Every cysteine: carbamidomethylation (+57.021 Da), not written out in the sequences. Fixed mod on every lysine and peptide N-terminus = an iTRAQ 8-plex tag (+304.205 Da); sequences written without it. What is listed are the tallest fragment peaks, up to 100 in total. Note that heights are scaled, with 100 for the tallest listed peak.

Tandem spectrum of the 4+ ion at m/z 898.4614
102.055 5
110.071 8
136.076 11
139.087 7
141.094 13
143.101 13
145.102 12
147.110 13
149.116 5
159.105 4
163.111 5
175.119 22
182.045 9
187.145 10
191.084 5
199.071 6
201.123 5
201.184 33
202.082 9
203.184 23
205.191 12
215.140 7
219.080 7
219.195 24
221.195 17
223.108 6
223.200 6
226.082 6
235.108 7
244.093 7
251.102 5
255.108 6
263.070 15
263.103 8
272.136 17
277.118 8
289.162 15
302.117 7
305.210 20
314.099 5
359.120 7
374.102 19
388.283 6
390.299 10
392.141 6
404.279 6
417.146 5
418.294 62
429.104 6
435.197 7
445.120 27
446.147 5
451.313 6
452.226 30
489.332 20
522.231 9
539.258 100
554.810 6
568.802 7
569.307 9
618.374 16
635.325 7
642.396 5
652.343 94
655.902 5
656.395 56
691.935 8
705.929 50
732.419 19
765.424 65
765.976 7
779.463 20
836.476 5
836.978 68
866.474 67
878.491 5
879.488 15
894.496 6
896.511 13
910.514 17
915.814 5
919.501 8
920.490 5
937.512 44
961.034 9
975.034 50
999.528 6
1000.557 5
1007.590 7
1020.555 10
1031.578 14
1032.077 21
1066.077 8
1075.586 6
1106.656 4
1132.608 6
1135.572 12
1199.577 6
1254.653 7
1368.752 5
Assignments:
175.119,y1 +R
289.162,y2 +N
452.226,y3 +Y
539.258,y4 +S
652.343,y5 +L
765.424,y6 +L
866.474,y7 +T
937.512,y8 +A
1199.577,y10 +DM[Oxidation]
418.294,b1 +I
489.332,b2 +A
618.374,b3 +E
732.419,b4 +N
879.488,b5 +F
656.395,b6(2+) +K
705.929,b7(2+) +V
779.463,b8(2+) +F
836.978,b9(2+) +D
910.514,b10(2+) +F
975.034,b11(2+) +E
1031.578,b12(2+) +L
272.136,y2-NH3
435.197,y3-NH3
522.231,y4-NH3
919.501,y8-H2O
920.490,y8-NH3
1020.555,y9-CH4SO
1135.572,y10-CH4SO
1066.077,b13-H2O(2+)
390.299,a1
187.145,TL-CO internal
191.084,M[Oxidation]A-CO internal
201.123,LS internal
202.082,SN internal
215.140,TL internal
219.080,M[Oxidation]A internal
223.108,SY-CO internal
226.082,EN-H2O internal
235.108,FD-CO internal
244.093,EN internal
251.102,SY internal
263.070,DM[Oxidation] internal
263.103,FD internal
277.118,FE internal
359.120,NED internal
392.141,DFE internal
446.147,SNED internal
102.055,immonium E
136.076,immonium Y
305.210,cleaved tag
1032.077,b12(2+) iso1
Assignment: IAENFKVFDFELSNEDM[Oxidation]ATLLSYNR - firm
Elemental formula: C147[13C]14H248N38[15N]2O50S; Monoisotopic mass: 3589.8224 Da; Error: -1.6 ppm; Bond coverage: 21 of 24; Precursor neutral mass: 3589.816 Da; Order not fixed by the main ion series: S13-E15, D16-M17

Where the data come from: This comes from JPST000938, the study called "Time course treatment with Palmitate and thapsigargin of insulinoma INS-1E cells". The biological material was derived from Rattus rattus. Recorded for this sample: material: INS-1E insulinoma cells; strain: INS-1E. The digestion used trypsin. Acquired on LTQ Orbitrap Velos with HCD.